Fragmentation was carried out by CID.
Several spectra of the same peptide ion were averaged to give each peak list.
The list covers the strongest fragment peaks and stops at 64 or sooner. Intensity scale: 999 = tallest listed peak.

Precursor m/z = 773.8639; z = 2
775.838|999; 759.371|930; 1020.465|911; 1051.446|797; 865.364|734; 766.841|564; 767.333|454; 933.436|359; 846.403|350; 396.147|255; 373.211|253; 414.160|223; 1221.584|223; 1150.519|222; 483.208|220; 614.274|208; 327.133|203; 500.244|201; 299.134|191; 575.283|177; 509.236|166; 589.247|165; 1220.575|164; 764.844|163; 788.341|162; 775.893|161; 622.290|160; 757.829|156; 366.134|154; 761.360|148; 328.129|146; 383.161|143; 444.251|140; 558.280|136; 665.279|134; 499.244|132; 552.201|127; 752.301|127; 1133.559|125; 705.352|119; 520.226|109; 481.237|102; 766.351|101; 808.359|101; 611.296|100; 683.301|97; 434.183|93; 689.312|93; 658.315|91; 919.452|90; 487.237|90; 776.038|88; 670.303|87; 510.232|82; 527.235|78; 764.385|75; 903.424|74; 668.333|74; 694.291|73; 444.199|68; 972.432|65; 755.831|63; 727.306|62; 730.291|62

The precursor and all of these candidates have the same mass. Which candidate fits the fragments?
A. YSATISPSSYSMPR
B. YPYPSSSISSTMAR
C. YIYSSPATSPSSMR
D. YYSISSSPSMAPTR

D, that is, YYSISSSPSMAPTR. Match counts for b and y ions: 0 for A, 0 for B, 4 for C and 15 for D.

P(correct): 99%
What each peak is: [(299.13, "a2"), (327.13, "b2"), (373.21, "y3"), (396.15, "b3-18"), (414.16, "b3"), (444.25, "y4"), (499.24, "a4"), (509.24, "b4-18"), (510.23, "b4-18+i"), (527.24, "b4"), (575.28, "y5"), (614.27, "b5"), (683.30, "b6-18"), (759.37, "y7"), (764.84, "p-18^2"), (788.34, "b7"), (846.40, "y8"), (933.44, "y9"), (972.43, "b9"), (1020.47, "y10"), (1133.56, "y11"), (1220.58, "y12"), (1221.58, "y12+i")]